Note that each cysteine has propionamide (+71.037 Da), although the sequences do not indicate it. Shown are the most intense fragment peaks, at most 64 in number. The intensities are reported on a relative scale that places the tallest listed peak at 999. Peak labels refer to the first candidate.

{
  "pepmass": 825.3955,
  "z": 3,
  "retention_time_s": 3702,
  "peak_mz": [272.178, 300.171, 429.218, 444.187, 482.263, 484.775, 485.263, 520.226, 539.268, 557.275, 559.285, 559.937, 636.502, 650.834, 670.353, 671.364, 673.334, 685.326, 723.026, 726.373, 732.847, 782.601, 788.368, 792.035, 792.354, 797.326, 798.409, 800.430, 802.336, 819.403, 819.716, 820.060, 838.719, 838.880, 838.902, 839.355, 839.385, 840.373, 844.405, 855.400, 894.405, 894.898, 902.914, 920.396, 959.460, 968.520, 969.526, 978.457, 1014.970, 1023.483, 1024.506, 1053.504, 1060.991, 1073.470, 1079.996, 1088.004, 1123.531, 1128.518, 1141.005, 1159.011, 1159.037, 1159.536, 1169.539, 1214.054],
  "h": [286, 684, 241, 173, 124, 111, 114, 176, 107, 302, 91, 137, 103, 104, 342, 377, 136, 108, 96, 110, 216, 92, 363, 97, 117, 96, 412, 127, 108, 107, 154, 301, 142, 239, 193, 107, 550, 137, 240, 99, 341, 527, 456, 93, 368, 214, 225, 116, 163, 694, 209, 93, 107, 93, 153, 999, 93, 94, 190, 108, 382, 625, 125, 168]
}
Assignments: y4 482.263; y12 2+ 732.847; y14 2+ 838.880; y15 2+ 902.914; y16 2+ 959.460; y17 2+ 1023.483; y18 2+ 1088.004; b2 300.171; b3 429.218; b4 557.275; b5 670.353; b6 798.409; y15-NH3 2+ 894.405; y17-NH3 2+ 1014.970; b4-H2O 539.268; a2 272.178; parent-H2O 3+ 819.403; parent-NH3 3+ 819.716; internal-WEQ 444.187; y15-NH3 2+ 13C 894.898
Hits:
1) IWEQIQPDLHTNDECVATYK (0.90)
Mods: only the fixed ones
Elemental formula: C109H164N28O36S
Error: +2.5 ppm
Intensity explained: 48%
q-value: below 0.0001
Protein's organism: Homo sapiens
Precursor neutral mass: 2473.165 Da

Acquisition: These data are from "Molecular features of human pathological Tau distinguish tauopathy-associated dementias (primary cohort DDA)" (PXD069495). Organism: Homo sapiens. Sample conditions: material: cerebral cortex; clinical group: chronic traumatic encephalopathy; extract: sarkosyl-insoluble fraction. Proteolytic enzyme: trypsin. Note that the instrument was timsTOF Pro.